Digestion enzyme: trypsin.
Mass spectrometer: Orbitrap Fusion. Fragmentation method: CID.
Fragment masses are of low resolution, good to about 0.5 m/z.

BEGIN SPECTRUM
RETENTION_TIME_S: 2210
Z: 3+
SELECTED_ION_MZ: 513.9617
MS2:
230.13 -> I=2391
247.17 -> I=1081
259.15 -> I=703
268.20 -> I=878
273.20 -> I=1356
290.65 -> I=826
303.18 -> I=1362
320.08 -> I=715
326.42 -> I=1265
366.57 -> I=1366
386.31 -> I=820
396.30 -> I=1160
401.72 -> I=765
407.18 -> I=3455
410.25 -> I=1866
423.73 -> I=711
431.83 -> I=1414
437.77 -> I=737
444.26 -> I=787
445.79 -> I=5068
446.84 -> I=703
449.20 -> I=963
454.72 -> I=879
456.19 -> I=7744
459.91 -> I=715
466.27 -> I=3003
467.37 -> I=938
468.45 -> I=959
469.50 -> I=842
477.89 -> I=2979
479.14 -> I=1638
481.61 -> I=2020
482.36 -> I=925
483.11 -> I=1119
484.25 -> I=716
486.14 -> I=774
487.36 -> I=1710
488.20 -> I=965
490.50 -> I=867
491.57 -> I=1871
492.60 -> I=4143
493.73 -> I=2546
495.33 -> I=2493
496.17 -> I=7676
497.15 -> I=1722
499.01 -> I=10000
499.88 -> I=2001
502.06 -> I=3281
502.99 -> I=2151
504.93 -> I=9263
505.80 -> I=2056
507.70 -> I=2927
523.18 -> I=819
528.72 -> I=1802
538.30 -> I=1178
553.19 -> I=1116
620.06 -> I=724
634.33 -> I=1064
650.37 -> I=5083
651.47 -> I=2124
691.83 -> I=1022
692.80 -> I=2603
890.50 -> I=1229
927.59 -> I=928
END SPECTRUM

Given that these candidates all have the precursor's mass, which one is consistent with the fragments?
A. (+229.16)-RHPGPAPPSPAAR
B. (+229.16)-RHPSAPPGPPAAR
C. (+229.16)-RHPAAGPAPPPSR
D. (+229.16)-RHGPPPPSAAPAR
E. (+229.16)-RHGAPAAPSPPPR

Choose E, (+229.16)-RHGAPAAPSPPPR.

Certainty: near certain
Assigned peaks: 456.19 [b_12 3+] | 650.37 [y_6] | 466.27 [y_4] | 495.33 [a_2] | 410.25 [b_6 2+] | 890.50 [b_7] | 553.19 [y_5] | 634.33 [b_4-NH3] | 467.37 [y_4 isotope] | 290.65 [b_3 2+] | 386.31 [b_1] | 523.18 [b_2] | 423.73 [b_11 3+]